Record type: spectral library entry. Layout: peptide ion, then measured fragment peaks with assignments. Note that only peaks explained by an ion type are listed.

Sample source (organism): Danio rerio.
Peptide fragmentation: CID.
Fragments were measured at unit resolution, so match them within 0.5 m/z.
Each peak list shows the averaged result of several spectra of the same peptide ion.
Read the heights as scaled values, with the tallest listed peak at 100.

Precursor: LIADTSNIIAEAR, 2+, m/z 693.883
246.00 45 y2
375.20 39 y3
446.20 100 y4
559.40 69 y5
560.40 18 y5 13C
672.60 36 y6
685.00 75 precursor-H2O²⁺
786.60 28 y7
828.60 33 b8
873.60 30 y8
941.60 40 b9
942.60 29 b9 13C
1089.60 51 y10
1141.60 28 b11
1160.80 78 y11
Probability: 99%